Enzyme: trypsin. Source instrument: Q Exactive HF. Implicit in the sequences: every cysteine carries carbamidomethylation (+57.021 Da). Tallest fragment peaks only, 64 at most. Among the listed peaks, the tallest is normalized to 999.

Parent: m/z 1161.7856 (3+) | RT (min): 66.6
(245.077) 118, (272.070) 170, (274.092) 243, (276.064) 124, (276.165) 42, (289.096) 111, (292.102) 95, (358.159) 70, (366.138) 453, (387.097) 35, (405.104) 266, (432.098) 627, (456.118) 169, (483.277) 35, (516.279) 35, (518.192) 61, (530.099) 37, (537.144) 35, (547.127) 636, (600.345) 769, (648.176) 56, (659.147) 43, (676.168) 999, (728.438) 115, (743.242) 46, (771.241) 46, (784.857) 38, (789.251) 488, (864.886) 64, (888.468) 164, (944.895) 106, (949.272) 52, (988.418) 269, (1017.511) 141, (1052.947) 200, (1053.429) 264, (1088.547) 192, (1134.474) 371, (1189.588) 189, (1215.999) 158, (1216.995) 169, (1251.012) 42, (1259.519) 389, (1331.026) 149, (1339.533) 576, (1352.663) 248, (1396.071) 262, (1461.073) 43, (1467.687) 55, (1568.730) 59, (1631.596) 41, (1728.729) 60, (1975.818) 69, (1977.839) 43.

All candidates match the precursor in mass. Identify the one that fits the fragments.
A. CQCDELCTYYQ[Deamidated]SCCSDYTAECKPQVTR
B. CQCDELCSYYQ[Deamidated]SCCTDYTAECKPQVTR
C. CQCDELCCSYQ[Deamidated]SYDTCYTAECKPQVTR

CQCDELCSYYQ[Deamidated]SCCTDYTAECKPQVTR, option B. A count of matched b and y ions gives 13 for A, 21 for B and 13 for C.

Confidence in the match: 95%
Peaks accounted for:
676.168 b5-NH3
600.345 y5
547.127 b4-NH3
432.098 b3-NH3
1339.533 y21++
789.251 b6-NH3
1259.519 y20++
1134.474 y18++
988.418 y16++
405.104 int. CDE
1396.071 y22++
1352.663 y11
1052.947 y17++
1088.547 y9
1189.588 y10
272.070 b2-NH3
888.468 y7
1215.999 y19++
1331.026 y21-NH3++
1017.511 y8
276.064 int. CD
245.077 int. DE
728.438 y6
289.096 b2
944.895 y15++
358.159 int. DEL
1975.818 y16
864.886 y14++
518.192 int. CDEL
1568.730 y13
1467.687 y12
949.272 b7-NH3
276.165 y2
1251.012 y20-NH3++
537.144 int. Q[Deamidated]SCC
387.097 int. CDE-H2O